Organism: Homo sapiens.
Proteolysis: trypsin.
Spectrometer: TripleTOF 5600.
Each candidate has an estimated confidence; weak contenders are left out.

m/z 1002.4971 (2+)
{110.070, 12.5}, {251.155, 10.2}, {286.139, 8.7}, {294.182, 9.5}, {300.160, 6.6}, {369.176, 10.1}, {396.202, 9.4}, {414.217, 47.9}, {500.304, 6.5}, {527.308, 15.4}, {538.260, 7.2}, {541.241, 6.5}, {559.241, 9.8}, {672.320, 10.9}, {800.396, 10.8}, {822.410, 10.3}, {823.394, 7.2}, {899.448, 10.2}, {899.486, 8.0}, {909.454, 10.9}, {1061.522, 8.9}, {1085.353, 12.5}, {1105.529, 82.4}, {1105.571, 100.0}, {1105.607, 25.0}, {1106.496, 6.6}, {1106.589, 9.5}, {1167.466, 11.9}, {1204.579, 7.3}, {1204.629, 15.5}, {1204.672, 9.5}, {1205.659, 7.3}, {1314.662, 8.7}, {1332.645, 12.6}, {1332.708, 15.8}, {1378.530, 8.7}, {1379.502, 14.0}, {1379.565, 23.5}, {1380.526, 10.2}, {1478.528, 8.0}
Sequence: DALGDSLQVPVSPSSTTSSR
ID confidence: high, 90%
Chemical formula: C82H138N24O34
Calculated mass: 2002.9807 Da
Precursor mass error: -0.5 ppm
Intensity explained: 28%
Bond coverage: 7 of 19
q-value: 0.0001
Measured neutral mass: 2002.980 Da
Peak labels: 286.139 internal-LGD, 300.160 b(3), 559.241 b(6), 672.320 b(7), 822.410 y(8), 899.448 b(9), 909.454 y(18)++, 1105.529 y(11), 1204.629 y(12), 1314.662 y(13)-H2O